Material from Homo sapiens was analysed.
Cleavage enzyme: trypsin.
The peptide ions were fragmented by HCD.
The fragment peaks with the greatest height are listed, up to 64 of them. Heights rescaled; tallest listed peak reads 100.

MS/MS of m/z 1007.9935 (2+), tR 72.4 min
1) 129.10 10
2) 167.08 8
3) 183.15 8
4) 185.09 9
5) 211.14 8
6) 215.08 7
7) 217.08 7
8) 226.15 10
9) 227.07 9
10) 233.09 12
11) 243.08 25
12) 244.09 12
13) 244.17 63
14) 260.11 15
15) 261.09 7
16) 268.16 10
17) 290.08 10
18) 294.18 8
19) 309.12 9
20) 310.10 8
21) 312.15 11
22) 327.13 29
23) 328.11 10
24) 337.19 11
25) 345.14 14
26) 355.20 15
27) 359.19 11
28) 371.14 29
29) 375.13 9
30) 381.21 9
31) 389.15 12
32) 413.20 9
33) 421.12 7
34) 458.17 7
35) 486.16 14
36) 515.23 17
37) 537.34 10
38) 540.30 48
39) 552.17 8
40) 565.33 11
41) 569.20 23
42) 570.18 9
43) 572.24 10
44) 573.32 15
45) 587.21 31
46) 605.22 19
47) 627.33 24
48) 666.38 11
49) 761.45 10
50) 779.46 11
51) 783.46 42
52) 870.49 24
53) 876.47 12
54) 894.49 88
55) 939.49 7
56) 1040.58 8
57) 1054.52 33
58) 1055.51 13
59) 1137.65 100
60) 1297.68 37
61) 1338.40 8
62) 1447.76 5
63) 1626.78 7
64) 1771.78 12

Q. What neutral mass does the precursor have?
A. By the relation M = (m/z − 1.00728) × 2, M is 2013.972 Da.

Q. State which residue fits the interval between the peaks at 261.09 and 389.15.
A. They sit 128.06 apart, and that matches glutamine (Q) (residue mass 128.06).

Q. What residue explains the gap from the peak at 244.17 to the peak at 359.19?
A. Taking the difference yields 115.02, in agreement with aspartate (D), residue mass 115.03.

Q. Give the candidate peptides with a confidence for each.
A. EMQDTLC[+57.0215]PGLSPLTLDPK
Probability: 99%

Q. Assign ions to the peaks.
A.
* 244.17 = y2
* 359.19 = y3
* 573.32 = y5
* 783.46 = y7
* 870.49 = y8
* 1137.65 = y11
* 1297.68 = y12
* 261.09 = b2
* 389.15 = b3
* 605.22 = b5
* 129.10 = y1-H2O
* 226.15 = y2-H2O
* 243.08 = b2-H2O
* 371.14 = b3-H2O
* 486.16 = b4-H2O
* 587.21 = b5-H2O
* 233.09 = a2
* 167.08 = internal-SP-H2O
* 183.15 = internal-PL-CO
* 185.09 = internal-SP
* 211.14 = internal-PL
* 217.08 = internal-DT
* 244.09 = internal-QD
* 260.11 = internal-MQ
* 268.16 = internal-PGL
* 327.13 = internal-QDT-H2O
* 345.14 = internal-QDT
* 355.20 = internal-PGLS
* 375.13 = internal-MQD
* 540.30 = internal-PLTLD
* 565.33 = internal-PGLSPL